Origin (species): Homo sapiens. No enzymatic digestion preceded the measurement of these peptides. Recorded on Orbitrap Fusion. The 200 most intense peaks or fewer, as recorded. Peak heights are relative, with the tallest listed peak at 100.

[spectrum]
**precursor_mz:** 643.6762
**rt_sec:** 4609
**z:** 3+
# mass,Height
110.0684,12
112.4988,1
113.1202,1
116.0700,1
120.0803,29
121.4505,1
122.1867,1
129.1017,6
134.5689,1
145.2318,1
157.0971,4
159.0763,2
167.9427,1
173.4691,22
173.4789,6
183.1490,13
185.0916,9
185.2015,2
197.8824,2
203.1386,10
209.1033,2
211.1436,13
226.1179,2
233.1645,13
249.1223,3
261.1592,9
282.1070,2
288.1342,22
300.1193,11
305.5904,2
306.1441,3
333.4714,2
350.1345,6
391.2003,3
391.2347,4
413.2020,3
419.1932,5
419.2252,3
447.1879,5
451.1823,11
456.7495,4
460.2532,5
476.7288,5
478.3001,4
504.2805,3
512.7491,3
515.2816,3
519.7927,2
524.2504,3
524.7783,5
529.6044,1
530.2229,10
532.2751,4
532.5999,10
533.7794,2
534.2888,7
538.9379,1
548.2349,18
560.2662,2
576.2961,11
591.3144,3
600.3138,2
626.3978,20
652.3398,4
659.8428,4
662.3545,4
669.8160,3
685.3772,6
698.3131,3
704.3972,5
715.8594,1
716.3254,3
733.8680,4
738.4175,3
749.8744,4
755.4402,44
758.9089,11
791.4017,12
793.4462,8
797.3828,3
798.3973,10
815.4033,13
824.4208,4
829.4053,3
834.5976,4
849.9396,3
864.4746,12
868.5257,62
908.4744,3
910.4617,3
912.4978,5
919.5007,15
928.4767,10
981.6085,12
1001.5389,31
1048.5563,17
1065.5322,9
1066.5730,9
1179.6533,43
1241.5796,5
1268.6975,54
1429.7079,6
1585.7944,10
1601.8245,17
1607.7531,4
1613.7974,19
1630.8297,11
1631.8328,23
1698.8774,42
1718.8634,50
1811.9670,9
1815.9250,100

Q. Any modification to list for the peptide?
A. No modification to report.

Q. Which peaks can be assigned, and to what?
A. 110.0684 is immonium H, 120.0803 is immonium F, 183.1490 is a(2), 203.1386 is y(2), 211.1436 is b(2), 282.1070 is internal-PSD-H2O, 300.1193 is internal-PSD, 350.1345 is internal-SDF, 413.2020 is b(4), 447.1879 is internal-PSDF, 451.1823 is internal-SDFT, 478.3001 is y(4), 504.2805 is internal-LDKF, 532.2751 is a(5), 548.2349 is internal-PSDFT, 560.2662 is b(5), 576.2961 is y(5)-NH3, 659.8428 is b(13)-H2O²⁺, 685.3772 is y(13)²⁺, 758.9089 is y(14)²⁺, 793.4462 is y(7), 829.4053 is b(8), 864.4746 is y(8), 908.4744 is y(17)²⁺, 910.4617 is b(9)-H2O, 928.4767 is b(9), 1001.5389 is y(9), 1065.5322 is b(10), 1268.6975 is y(12), 1631.8328 is y(15), 1718.8634 is y(16), 1815.9250 is y(17)

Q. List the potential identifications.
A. LPSDFTPAVHASLDKFLA
Confidence: secure, 99%